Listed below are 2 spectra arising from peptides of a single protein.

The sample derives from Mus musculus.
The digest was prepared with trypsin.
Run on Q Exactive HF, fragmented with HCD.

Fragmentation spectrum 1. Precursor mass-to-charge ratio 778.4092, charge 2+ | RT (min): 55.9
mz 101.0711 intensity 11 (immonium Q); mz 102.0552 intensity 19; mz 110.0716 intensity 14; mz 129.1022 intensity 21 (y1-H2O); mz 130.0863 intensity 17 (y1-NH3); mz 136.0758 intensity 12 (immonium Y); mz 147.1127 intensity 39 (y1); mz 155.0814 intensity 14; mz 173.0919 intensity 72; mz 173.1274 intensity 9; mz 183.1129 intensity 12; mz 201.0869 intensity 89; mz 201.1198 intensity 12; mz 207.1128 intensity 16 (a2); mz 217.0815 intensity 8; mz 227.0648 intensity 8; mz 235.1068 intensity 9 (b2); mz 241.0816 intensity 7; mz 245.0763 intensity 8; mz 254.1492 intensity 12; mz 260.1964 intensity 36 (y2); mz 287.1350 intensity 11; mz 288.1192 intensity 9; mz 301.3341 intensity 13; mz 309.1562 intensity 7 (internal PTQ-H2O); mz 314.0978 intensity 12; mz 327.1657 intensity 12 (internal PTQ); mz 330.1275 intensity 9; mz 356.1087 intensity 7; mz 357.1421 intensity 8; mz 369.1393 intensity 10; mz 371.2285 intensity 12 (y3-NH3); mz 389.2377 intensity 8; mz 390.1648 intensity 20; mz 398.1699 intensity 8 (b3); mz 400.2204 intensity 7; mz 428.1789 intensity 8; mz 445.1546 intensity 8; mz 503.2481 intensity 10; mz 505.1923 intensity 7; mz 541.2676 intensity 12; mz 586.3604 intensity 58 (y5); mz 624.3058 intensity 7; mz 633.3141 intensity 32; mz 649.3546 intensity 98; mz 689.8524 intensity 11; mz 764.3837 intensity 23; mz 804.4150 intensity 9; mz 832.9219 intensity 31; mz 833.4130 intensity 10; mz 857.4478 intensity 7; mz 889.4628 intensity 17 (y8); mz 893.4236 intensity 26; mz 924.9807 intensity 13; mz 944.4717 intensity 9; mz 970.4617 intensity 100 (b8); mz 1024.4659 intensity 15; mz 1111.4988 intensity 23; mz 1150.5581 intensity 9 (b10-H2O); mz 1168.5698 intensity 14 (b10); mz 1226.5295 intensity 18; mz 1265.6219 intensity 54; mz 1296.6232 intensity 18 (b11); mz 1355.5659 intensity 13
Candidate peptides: {"SFYIRSTDPTQIK": "99%"}
Likely also present: AEEDSMEDPYELK [z=2] - b2 201.0869, b3 330.1275, y3 389.2377, b4 445.1546, y5 649.3546, y6 764.3837, y7 893.4236, y8 1024.4659, y9 1111.4988, y10 1226.5295, y11 1355.5659

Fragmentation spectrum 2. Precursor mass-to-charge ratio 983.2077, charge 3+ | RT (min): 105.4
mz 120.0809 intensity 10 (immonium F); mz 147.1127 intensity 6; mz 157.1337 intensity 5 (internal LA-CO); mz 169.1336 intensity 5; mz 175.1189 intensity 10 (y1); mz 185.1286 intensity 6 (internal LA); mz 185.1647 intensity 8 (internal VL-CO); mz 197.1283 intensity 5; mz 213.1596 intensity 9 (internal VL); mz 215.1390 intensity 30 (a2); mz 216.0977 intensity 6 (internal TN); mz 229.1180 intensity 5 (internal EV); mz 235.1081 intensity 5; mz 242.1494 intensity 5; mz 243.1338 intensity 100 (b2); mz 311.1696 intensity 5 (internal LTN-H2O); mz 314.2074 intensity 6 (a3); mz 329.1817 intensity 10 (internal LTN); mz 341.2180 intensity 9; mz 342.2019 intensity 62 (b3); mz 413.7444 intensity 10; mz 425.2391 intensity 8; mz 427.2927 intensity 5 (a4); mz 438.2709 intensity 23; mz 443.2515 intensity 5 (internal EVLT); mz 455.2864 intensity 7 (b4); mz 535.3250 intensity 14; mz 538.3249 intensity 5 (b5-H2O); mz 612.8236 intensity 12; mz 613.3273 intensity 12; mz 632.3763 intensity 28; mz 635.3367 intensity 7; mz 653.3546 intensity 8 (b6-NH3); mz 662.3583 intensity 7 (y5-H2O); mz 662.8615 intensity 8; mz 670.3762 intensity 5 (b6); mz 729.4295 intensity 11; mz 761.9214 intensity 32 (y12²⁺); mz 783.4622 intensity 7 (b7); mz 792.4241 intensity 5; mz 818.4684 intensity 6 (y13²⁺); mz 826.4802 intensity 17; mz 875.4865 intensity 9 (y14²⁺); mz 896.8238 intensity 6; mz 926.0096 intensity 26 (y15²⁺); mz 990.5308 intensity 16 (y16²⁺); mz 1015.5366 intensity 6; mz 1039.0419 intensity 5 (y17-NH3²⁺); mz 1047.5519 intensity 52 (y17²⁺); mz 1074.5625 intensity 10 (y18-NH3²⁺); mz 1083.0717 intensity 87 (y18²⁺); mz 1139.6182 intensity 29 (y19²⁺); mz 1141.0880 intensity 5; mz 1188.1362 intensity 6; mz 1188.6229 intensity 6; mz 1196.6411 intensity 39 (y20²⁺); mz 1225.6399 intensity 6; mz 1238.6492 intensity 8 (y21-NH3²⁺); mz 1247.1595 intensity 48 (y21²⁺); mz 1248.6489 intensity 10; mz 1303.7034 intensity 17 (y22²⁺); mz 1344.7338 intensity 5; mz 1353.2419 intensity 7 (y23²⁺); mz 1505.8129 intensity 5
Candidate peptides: {"LEVLTNLANETNIPTVLREFQTYIR": "90%"}

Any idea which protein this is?
AP-3 complex subunit beta-2 (Ap3b2, Q9JME5).

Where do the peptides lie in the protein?
SFYIRSTDPTQIK (379-391), LEVLTNLANETNIPTVLREFQTYIR (395-419).

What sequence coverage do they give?
38 of 1082 residues, which is 4%.